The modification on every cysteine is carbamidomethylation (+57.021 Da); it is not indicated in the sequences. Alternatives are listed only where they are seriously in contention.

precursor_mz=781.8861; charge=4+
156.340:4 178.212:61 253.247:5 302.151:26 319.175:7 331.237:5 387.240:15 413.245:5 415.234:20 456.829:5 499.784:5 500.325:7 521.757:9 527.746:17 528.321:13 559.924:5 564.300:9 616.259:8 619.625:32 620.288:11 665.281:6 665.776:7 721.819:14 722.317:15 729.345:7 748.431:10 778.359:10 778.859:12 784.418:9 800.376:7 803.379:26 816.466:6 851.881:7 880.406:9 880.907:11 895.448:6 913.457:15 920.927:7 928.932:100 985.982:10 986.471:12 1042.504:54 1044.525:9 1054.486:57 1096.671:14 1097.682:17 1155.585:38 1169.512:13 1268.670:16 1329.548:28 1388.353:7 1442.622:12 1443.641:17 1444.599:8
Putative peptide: LK[GG]GIEEEEILPGFILCDPNNLCHSGR
How sure: 99%
PTMs: a diglycine remnant of ubiquitin on K2 | Calculated mass: 3123.5118 Da | Error: +1.1 ppm | Share of listed intensity explained: 67% | Backbone bonds with an ion: 16 of 25 | Protein's organism: Homo sapiens
Assigned peaks:
302.151	y3-NH3
319.175	y3
413.245	b3
415.234	internal-LPGF
521.757	b8^2+
527.746	y9^2+
528.321	internal-PGFIL
616.259	y5
619.625	y16^3+
665.281	y11^2+
721.819	y12^2+
722.317	y12^2+ isotope
729.345	y6
778.359	y13^2+
778.859	y13^2+ isotope
784.418	b6
851.881	y14^2+
880.406	y15^2+
880.907	y15^2+ isotope
895.448	b7-H2O
913.457	b7
928.932	y16^2+
1042.504	b8
1054.486	y9
1155.585	b9
1169.512	y10
1268.670	b10
1329.548	y11
1442.622	y12

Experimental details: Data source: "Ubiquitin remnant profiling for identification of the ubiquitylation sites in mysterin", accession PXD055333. Organism of origin: Homo sapiens. Experimental condition: strain: HEK293T; material: cells; genotype: mysterin RING finger and RZ finger mutant (H4014N/H4509A) overexpression; extract: K-ε-GG ubiquitin remnant peptide enrichment. Cleavage enzyme: trypsin. How were the spectra acquired? On Orbitrap Fusion Lumos, using HCD.